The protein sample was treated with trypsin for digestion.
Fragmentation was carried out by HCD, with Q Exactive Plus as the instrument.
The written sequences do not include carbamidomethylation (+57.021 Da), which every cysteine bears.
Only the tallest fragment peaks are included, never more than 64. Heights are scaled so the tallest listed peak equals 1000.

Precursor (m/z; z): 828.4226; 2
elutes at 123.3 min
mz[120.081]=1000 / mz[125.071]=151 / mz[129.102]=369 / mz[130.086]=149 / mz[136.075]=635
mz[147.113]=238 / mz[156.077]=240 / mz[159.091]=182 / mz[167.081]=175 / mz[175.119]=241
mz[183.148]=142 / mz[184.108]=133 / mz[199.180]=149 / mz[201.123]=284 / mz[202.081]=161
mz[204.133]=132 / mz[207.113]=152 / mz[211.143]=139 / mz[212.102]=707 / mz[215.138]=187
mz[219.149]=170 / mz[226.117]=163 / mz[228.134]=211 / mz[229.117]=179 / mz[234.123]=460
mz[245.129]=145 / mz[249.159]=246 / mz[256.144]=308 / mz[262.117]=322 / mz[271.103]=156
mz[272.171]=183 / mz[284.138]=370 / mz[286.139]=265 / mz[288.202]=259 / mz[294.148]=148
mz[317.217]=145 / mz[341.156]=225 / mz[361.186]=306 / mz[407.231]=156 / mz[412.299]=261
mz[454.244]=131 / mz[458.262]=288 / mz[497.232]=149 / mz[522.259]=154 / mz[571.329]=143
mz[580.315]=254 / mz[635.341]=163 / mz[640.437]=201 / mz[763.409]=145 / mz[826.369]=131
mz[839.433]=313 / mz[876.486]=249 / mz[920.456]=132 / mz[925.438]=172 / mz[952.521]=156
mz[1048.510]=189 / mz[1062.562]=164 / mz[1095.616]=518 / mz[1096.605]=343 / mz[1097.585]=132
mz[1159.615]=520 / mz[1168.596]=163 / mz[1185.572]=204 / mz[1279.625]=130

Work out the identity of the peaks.
y9 1159.615, y9-CH4SO 1095.616, y1-H2O 129.102, y4-CH4SO 458.262, b3 286.139, y9^2 580.315, y7 876.486, y1 147.113, W immonium 159.091, y8 1062.562, y5 635.341, y3 407.231, y4 522.259, y1-NH3 130.086, b5 497.232, y2 294.148

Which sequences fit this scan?
IGDPNPWLQIDLM[Oxidation]K
ID confidence: strong
Could also be: none found

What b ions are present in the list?
b3 and b5.